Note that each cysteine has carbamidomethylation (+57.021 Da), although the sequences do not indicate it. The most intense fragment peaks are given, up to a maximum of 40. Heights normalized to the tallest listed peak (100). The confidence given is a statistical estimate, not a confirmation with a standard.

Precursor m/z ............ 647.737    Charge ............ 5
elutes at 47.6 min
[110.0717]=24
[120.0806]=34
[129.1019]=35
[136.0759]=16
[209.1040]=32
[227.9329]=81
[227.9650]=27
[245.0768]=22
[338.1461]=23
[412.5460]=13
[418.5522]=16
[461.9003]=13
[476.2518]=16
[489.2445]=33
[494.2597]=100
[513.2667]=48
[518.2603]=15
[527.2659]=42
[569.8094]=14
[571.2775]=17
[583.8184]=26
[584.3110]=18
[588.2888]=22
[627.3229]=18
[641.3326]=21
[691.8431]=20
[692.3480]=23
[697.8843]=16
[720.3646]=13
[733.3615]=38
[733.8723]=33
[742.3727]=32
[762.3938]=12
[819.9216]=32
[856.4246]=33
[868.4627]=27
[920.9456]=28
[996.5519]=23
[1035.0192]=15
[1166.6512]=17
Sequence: AHELHIQSHISETLDEVEAVKNLFPSYK (almost certain)
Modified residues: none
Chemical formula: C145H224N38O46
Theoretical neutral mass: 3233.6357 Da
Share of listed intensity explained: 70%
Cleavages seen: 15 of 27
Order not fixed by the main ion series: A1-H2, L4-H5, I6-H9, I10-S11, V17-E18, A19-V20, N22-L23, P25-K28
Fragment ions:
[110.0717]=24 = imm. H
[120.0806]=34 = imm. F
[129.1019]=35 = y1-H2O
[136.0759]=16 = imm. Y
[209.1040]=32 = b2
[227.9329]=81 = n/a
[227.9650]=27 = n/a
[245.0768]=22 = internal-DE
[338.1461]=23 = b3
[412.5460]=13 = n/a
[418.5522]=16 = b11 3+
[461.9003]=13 = n/a
[476.2518]=16 = y4-H2O
[489.2445]=33 = n/a
[494.2597]=100 = y4
[513.2667]=48 = n/a
[518.2603]=15 = b9-H2O 2+
[527.2659]=42 = b9 2+
[569.8094]=14 = n/a
[571.2775]=17 = b15 3+
[583.8184]=26 = n/a
[584.3110]=18 = n/a
[588.2888]=22 = b5
[627.3229]=18 = b11 2+
[641.3326]=21 = y5
[691.8431]=20 = b12 2+
[692.3480]=23 = b12 2+ isotope
[697.8843]=16 = y12 2+
[720.3646]=13 = n/a
[733.3615]=38 = b13-H2O 2+
[733.8723]=33 = n/a
[742.3727]=32 = b13 2+
[762.3938]=12 = n/a
[819.9216]=32 = y14 2+
[856.4246]=33 = b15 2+
[868.4627]=27 = y7
[920.9456]=28 = b16 2+
[996.5519]=23 = y8
[1035.0192]=15 = b18 2+
[1166.6512]=17 = y10

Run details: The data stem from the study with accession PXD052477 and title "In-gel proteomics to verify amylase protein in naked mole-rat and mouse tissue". Species listed for the study: Mus musculus and Heterocephalus glaber. The digesting enzyme was trypsin. Spectra from Orbitrap Exploris 480, fragmentation method HCD.